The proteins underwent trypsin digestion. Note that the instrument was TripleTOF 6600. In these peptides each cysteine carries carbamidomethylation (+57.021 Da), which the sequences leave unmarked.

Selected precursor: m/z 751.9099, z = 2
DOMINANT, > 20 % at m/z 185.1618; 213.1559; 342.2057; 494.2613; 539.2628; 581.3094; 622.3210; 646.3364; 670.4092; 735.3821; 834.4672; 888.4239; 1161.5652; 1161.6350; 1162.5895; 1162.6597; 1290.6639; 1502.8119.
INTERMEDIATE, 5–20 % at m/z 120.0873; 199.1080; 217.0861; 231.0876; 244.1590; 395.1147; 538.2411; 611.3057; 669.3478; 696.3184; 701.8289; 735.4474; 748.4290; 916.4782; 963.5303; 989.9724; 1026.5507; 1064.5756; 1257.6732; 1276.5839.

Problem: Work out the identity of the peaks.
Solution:
mz,ion
622.3210,y5
834.4672,y7
963.5303,y8
1064.5756,y9
1161.6350,y10
581.3094,y10^2
1290.6639,y11
213.1559,b2
342.2057,b3
669.3478,b6
1257.6732,b11
185.1618,a2
199.1080,int PT

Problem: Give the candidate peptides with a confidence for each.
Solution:
1. LVEPTEVLQFTAR | 0.99

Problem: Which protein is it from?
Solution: Uncharacterized protein (T265_05092, A0A074ZKU5), residues 308 to 320 (other genes whose proteins hold it: 1).

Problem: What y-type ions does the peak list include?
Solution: y5, y7, y8, y9, y10 and y11.

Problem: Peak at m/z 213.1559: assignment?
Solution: The ion b2 accounts for m/z 213.1559: the first 2 residues (LV), charge 1+.